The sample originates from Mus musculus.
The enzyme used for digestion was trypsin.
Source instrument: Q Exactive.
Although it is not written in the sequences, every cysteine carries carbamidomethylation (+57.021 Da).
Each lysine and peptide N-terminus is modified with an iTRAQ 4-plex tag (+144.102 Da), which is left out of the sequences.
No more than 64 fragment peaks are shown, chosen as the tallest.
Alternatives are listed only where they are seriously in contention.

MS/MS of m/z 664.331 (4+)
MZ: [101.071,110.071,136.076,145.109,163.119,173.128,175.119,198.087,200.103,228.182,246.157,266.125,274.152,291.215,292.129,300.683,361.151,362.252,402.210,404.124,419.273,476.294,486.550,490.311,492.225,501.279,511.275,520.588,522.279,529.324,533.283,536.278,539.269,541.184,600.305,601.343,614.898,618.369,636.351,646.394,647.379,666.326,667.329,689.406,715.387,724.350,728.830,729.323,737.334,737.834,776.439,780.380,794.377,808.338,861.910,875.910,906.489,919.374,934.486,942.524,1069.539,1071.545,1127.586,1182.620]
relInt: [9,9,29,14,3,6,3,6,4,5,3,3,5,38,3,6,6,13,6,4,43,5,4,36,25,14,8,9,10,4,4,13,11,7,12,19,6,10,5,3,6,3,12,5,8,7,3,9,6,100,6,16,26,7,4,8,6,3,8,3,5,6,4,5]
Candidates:
#1 EAGHQGPLHQCDIYQSAQAGAK, almost certain
PTMs: only the fixed ones
Molecular formula: C107[13C]6H176N34[15N]2O36S
Cleavages seen: 18 of 21
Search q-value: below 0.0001
Precursor neutral mass: 2653.295 Da
Interpreted peaks:
Imm-Q	101.07
Imm-H	110.07
Imm-Y	136.08
intact tag	145.11
int. AQ	200.10
a1	246.16
int. HQ	266.13
b1	274.15
y1	291.22
int. YQ	292.13
y2	362.25
b3	402.21
int. QCD	404.12
y3	419.27
y4	490.31
b12 3+	492.23
a4	511.28
b9 2+	536.28
b4	539.27
int. HQCD	541.18
b10 2+	600.31
y5-NH3	601.34
y5	618.37
b5	667.33
y6	689.41
b6	724.35
b12-H2O 2+	728.83
b12-NH3 2+	729.32
b12 2+	737.83
y7	776.44
b13 2+	794.38
b14 2+	875.91
a8	906.49
b8	934.49
b9	1071.55